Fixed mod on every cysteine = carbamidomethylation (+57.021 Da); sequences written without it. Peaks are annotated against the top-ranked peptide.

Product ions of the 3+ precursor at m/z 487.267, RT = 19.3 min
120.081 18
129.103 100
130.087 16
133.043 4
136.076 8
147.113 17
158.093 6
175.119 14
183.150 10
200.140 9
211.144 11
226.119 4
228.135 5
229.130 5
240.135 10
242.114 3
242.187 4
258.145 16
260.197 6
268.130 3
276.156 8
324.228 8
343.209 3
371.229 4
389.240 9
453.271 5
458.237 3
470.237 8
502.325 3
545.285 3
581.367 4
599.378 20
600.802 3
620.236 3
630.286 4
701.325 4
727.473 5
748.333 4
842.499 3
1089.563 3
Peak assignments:
147.113  y1
260.197  y2
389.240  y3
1089.563  y9
545.285  y9++
242.187  b2
371.229  b3
600.802  b10++
129.103  y1-H2O
130.087  y1-NH3
133.043  immonium C(cam)
Putative peptide: LKQ[Deamidated]AQVEICELK (prob. 75%)
Measured neutral mass: 1458.779 Da

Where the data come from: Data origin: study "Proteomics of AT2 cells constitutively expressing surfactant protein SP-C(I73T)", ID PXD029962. Material from Mus musculus was analysed. The sample: strain: C57BL/6J; material: isolated lung alveolar type 2 cells; genotype: Sftpc I73T knock-in with Emc3 deletion in AT2 cells (I73T/CreERT;Emc3 flox/flox). The protease used was trypsin. MS/MS on Q Exactive HF, fragmentation by HCD.